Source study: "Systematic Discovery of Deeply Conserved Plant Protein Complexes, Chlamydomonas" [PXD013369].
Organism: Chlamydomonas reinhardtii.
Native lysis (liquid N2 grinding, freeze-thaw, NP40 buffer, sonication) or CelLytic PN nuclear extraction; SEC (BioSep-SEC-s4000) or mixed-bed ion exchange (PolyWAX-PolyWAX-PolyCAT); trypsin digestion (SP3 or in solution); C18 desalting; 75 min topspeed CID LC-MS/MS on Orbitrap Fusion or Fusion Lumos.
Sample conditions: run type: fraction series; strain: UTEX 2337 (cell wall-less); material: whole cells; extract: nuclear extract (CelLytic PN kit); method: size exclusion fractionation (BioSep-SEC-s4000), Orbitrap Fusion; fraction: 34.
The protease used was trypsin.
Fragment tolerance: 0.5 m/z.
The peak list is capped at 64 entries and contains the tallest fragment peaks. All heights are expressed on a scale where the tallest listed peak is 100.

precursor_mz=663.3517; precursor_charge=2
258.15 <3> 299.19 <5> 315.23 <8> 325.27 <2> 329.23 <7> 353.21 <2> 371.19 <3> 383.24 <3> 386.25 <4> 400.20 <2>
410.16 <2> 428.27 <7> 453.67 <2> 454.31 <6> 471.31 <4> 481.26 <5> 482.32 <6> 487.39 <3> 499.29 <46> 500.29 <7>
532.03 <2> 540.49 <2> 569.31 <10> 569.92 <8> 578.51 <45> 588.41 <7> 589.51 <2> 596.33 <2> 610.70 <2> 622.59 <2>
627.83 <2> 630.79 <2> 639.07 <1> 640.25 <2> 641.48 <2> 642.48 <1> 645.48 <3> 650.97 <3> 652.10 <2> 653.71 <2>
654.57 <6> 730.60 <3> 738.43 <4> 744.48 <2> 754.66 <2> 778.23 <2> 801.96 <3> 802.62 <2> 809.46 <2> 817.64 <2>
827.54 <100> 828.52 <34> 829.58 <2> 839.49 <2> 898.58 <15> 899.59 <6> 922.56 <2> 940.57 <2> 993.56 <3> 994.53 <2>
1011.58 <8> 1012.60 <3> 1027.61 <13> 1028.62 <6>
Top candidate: AVQEAPAATTAPAK
Est. probability: 0.99
Mods: none; Elemental formula: C57H96N16O20; Backbone bonds with an ion: 9 of 13; Protein match: glutamate--tRNA ligase (CHLRE_07g313700v5, A0A2K3DII9); Residues: 42-55; Protein's organism: Chlamydomonas reinhardtii; Neutral mass: 1324.689 Da; Order not fixed by the main ion series: A1-V2, P12-K14
Fragment assignments: {"299.19": "b3", "315.23": "y3", "386.25": "y4", "428.27": "b4", "471.31": "a5", "481.26": "b5-H2O", "482.32": "b5-NH3", "487.39": "y5", "499.29": "b5", "500.29": "b5 isotope", "569.31": "y12-H2O 2+", "578.51": "y12 2+", "588.41": "y6", "589.51": "y6 isotope", "654.57": "precursor-H2O 2+", "730.60": "y8", "738.43": "b8", "827.54": "y9", "828.52": "y9 isotope", "839.49": "b9", "898.58": "y10", "899.59": "y10 isotope", "940.57": "b10", "993.56": "b11-H2O", "1011.58": "b11", "1012.60": "b11 isotope", "1027.61": "y11", "1028.62": "y11 isotope"}